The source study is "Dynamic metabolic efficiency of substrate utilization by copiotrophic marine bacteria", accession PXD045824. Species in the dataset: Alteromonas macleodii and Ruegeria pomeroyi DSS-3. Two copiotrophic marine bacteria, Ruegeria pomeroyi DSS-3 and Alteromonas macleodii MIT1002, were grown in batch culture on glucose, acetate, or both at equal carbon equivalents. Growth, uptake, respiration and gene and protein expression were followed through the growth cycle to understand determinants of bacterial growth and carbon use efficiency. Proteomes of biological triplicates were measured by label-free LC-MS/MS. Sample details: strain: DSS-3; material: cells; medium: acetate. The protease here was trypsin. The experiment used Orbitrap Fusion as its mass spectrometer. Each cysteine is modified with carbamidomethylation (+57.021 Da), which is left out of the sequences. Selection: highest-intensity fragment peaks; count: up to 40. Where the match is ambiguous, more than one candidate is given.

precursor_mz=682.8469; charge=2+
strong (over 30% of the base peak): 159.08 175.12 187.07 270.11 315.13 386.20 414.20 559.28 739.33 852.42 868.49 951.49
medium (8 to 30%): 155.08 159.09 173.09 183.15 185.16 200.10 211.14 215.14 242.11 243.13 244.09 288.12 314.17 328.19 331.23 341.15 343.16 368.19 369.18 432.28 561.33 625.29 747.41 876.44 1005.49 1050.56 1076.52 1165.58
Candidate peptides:
#1 AGADVVLNSFTDR, probability 90%
Modifications: none
Theoretical neutral mass: 1363.6732 Da
Intensity explained: 46%
Cleavages seen: 7 of 12
From protein: D-beta-hydroxybutyrate dehydrogenase (bdh-1, Q5LRR0)
Organism: Ruegeria pomeroyi
Measured neutral mass: 1363.679 Da
Ion assignments:
* 175.12 = y1
* 200.10 = b3
* 244.09 = internal-GAD
* 314.17 = internal-DVV
* 315.13 = b4
* 343.16 = internal-GADV
* 386.20 = a5
* 414.20 = b5
* 625.29 = y5
* 739.33 = y6
* 852.42 = y7
* 951.49 = y8
* 1050.56 = y9
* 1165.58 = y10
Looks chimeric with: DATAEEWETALK (2+, m/z 682.32): b2 187.07, b3 288.12, y3 331.23, y4 432.28, y5 561.33, y6 747.41, y7 876.44, y8 1005.49, y9 1076.52